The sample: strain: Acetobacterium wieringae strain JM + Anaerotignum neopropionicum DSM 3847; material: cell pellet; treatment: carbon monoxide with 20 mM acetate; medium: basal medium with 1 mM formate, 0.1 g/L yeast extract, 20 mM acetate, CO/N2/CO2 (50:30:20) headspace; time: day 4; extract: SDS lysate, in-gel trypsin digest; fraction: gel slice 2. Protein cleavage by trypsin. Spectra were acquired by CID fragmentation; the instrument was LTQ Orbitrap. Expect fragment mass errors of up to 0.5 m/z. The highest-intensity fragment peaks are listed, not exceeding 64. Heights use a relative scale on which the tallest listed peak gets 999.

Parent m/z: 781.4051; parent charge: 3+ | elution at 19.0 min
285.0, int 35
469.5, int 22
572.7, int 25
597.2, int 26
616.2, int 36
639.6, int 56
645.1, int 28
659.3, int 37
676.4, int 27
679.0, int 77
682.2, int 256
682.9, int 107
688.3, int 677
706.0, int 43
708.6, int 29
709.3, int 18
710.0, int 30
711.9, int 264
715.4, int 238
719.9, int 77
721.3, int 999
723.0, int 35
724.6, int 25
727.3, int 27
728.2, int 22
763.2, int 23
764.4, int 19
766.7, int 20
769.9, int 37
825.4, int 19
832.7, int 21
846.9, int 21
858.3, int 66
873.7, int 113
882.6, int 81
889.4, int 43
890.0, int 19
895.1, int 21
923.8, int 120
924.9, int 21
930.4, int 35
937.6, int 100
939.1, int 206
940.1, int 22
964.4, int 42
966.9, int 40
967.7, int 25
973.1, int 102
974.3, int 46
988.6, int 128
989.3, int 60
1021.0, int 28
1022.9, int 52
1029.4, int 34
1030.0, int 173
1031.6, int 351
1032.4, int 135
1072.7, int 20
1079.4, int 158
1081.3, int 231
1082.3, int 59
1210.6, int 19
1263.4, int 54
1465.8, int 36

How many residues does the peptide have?
The peptide is 21 residues long.

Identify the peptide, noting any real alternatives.
* GQVLAKPGSIKPHTHYMSEVY: very high

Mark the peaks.
- 1029.4: y8
- 1263.4: y10
- 873.7: y15²⁺
- 937.6: y16²⁺
- 973.1: y17²⁺
- 1030.0: y18²⁺
- 285.0: b3
- 597.2: b6
- 858.3: b16²⁺
- 923.8: b17²⁺
- 966.9: b18²⁺
- 1031.6: b19²⁺
- 688.3: b19³⁺
- 1081.3: b20²⁺
- 721.3: b20³⁺
- 676.4: b7-H2O
- 682.2: b19-H2O³⁺
- 715.4: b20-H2O³⁺ or b20-NH3³⁺
- 1079.4: y19²⁺ or b11

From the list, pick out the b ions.
b3, b6, b16, b17, b18, b19 and b20.

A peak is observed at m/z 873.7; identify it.
mz=873.7; ion=y15²⁺; description=the last 15 residues (PGSIKPHTHYMSEVY), charge 2+

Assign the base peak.
m/z 721.3 corresponds to b20³⁺, i.e. the first 20 residues (GQVLAKPGSIKPHTHYMSEV), charge 3+.

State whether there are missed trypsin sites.
The peptide contains none.